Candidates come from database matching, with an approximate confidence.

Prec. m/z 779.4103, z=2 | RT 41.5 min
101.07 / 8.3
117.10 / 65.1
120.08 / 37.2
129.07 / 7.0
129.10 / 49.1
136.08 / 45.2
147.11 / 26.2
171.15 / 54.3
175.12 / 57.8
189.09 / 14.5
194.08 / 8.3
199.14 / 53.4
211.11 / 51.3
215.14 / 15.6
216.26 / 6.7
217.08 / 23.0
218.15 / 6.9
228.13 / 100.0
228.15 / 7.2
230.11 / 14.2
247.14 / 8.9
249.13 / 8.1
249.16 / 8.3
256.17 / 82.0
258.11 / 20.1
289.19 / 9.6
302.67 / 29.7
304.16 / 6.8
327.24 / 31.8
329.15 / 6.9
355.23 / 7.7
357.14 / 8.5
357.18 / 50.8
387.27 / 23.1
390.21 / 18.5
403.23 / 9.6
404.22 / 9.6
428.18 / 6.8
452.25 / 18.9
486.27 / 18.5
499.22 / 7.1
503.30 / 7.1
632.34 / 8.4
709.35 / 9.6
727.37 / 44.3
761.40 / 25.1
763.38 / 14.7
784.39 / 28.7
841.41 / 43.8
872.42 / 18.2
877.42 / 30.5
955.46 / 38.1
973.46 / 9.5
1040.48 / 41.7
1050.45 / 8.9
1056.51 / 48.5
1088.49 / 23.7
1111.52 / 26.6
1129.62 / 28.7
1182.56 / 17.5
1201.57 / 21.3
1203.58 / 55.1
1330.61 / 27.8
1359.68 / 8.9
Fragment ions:
101.07	Q immonium
120.08	F immonium
171.15	a2+
175.12	y1+
199.14	b2+
256.17	b3+
304.16	internal-GVF
327.24	a4+
355.23	b4+
403.23	internal-VGVF
404.22	y3+
727.37	y6+
784.39	y7+
841.41	y8+
955.46	y9+
1056.51	y10+
1203.58	y11+
1359.68	y13+
Likeliest peptide: VVGVFTNGGPPETQR [99%]
Calculated monoisotopic mass: 1556.7947 Da
Intensity explained: 38%
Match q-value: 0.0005
Precursor neutral mass: 1556.806 Da
Residues the ladder does not order: P10-E12, T13-Q14

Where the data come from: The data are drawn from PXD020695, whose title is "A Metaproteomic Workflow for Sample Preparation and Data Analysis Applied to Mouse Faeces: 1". Recorded for this sample: organism: mouse gut metagenome; material: faeces. Enzyme used for proteolysis: trypsin. Acquisition: HCD on Q Exactive HF.